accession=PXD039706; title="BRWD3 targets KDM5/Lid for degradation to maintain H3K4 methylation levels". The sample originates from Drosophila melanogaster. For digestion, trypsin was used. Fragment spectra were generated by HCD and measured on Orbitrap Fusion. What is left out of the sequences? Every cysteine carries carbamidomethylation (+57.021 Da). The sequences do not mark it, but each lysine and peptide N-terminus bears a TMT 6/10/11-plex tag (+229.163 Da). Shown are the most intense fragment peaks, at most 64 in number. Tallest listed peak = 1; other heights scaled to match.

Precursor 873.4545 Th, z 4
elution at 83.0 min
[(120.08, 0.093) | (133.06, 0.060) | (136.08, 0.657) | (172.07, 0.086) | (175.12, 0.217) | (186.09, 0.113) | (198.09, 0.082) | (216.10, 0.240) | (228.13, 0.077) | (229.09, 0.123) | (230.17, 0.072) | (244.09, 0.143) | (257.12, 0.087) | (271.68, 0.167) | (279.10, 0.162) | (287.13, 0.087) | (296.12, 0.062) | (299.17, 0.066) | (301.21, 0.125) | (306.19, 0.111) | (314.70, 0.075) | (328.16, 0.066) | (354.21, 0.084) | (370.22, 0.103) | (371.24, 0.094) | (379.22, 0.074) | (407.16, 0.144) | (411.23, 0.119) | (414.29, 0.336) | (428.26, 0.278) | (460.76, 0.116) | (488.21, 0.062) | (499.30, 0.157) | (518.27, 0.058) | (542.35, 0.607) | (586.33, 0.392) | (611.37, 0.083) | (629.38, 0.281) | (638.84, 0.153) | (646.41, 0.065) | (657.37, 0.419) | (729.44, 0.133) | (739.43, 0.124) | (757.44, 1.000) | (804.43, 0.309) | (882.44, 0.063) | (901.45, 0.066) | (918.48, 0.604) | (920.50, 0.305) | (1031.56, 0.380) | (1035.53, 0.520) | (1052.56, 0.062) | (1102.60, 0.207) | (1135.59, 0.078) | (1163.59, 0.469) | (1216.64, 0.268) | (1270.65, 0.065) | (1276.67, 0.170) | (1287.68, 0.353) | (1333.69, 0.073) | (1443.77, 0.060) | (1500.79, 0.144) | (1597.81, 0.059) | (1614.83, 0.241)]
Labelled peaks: imm(F) 120.08, imm(Y) 136.08, int NG 172.07, y1 175.12, int AN 186.09, int QS-18 198.09, int QS 216.10, int IN 228.13, int NGG 229.09, cleaved tag 230.17, int DQ 244.09, int ANA 257.12, int YD 279.10, int SQA 287.13, int QLG 299.17, b1 301.21, int NGGV 328.16, y3-17 354.21, y3 371.24, int QYD 407.16, y4-17 411.23, b2 414.29, y4 428.26, y5 499.30, b3 542.35, y6 586.33, b4-18 611.37, b4 629.38, y7 657.37, a5 729.44, b5-18 739.43, b5 757.44, y8 804.43, y9-17 901.45, y9 918.48, b6 920.50, y10 1031.56, b7 1035.53, y11 1102.60, a8 1135.59, b8 1163.59, y12 1216.64, y13-17 1270.65, b9 1276.67, y13 1287.68, b10 1333.69, y15 1443.77, y16 1500.79, y17-17 1597.81, y17 1614.83
Best match: AIQSQYDQLGGSSQAINGGVANALNFASAGPVR
Certainty: 99%
Runners-up: none found
Modifications: only the fixed ones | Elemental formula: C147[13C]4H241N44[15N]O50 | Calculated mass: 3489.7803 Da | Error: +2.4 ppm | Matched intensity: 90% | Bond coverage: 25 of 32 | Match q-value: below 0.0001 | From protein: FI07246p (TwdlN, Q9VBD5) | Position in protein: 253-285 | Measured neutral mass: 3489.789 Da